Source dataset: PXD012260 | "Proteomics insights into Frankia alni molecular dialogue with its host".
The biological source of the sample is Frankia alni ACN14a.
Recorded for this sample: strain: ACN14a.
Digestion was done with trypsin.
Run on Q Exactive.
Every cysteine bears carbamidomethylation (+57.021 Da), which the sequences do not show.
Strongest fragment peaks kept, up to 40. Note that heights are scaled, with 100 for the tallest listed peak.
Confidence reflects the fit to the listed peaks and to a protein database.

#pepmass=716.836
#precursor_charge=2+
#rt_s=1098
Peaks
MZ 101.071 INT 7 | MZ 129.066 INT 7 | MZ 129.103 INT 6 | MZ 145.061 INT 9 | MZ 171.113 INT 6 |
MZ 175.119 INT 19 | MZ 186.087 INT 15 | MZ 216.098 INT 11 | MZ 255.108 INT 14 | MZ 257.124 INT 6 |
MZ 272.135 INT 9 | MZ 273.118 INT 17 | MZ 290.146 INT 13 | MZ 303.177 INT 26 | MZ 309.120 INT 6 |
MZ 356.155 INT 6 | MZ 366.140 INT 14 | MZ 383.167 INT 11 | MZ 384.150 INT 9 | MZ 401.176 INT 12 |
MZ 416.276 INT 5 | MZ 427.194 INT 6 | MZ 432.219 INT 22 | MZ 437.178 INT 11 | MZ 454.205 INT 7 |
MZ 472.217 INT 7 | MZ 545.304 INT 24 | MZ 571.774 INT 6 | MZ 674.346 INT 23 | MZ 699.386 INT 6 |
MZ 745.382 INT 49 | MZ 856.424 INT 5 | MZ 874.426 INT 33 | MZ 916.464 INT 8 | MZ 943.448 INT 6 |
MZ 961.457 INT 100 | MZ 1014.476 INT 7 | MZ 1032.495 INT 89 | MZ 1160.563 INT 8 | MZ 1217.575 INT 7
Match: AGSGQASEAEIEQR
Certainty: 99%
Mods: none | Elemental formula: C56H93N19O25 | Explained intensity: 85% | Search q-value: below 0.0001 | Protein: Cell wall synthesis protein Wag31 (FRAAL2205, Q0RNN2)
Annotated peaks: y8 at 961.457, y9 at 1032.495, y6 at 745.382, y7 at 874.426, y2 at 303.177, y4 at 545.304, y5 at 674.346, y3 at 432.219, y1 at 175.119, b4 at 273.118, internal GQ at 186.087, b4-H2O at 255.108, b5 at 401.176, b3 at 216.098, b5-H2O at 383.167, b5-NH3 at 384.150, internal GS at 145.061, y10 at 1160.563, b6 at 472.217, y11 at 1217.575, b6-H2O at 454.205, y9-H2O at 1014.476, b2 at 129.066, a2 at 101.071, internal GQA at 257.124, y10-H2O++ at 571.774, y8-H2O at 943.448